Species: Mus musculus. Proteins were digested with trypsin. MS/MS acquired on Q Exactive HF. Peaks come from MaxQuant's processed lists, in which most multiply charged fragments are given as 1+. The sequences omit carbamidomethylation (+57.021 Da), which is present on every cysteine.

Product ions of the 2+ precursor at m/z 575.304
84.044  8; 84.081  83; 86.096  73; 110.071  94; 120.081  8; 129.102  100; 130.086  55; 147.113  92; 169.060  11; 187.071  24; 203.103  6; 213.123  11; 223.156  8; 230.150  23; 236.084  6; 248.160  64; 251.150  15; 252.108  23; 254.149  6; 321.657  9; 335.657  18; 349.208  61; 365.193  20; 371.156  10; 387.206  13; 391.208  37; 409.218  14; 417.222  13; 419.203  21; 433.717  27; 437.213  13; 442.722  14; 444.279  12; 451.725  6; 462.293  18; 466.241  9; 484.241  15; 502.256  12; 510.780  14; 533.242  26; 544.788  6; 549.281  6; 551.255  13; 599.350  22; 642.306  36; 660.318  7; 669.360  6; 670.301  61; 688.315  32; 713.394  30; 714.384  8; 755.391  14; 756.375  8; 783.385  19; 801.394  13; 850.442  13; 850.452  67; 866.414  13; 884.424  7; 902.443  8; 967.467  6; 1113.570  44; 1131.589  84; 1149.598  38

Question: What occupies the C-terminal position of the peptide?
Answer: Lysine, symbol K.

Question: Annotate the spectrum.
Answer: {"immonium E-H2O": 84.04, "immonium K-NH3": 84.08, "immonium L/I": 86.10, "immonium H": 110.07, "y1-H2O": 129.10, "y1-NH3": 130.09, "y1": 147.11, "b2-H2O": 169.06, "b2": 187.07, "int. TT": 203.10, "int. LH-CO": 223.16, "y2-H2O": 230.15, "y2": 248.16, "int. LH": 251.15, "int. HN": 252.11, "b6-H2O^2+": 335.66, "y3": 349.21, "int. LHN": 365.19, "a4": 409.22, "y7-NH3^2+": 417.22, "b4-H2O": 419.20, "b4": 437.21, "b8-H2O^2+": 442.72, "y4-H2O": 444.28, "b8^2+": 451.73, "y4": 462.29, "int. NHLT": 466.24, "b9^2+": 502.26, "y9^2+": 510.78, "b5-H2O": 533.24, "b5": 551.26, "y5": 599.35, "a6": 660.32, "b6-H2O": 670.30, "b6": 688.32, "y6": 713.39, "b7-H2O": 783.39, "b7": 801.39, "y7": 850.45, "b8": 902.44, "prec": 1149.60}

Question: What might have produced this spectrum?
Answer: EGLHNHLTTK (prob. 99%)

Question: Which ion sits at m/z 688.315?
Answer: The peak at m/z 688.315 is the ion b6, which here means the first 6 residues (EGLHNH), charge 1+.

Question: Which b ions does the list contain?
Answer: b2, b4, b5, b6, b7, b8 and b9.

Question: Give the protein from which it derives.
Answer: Ig-like domain-containing protein (Q9D8L4), residues 456 to 465; the same sequence is also encoded elsewhere (other genes: 3).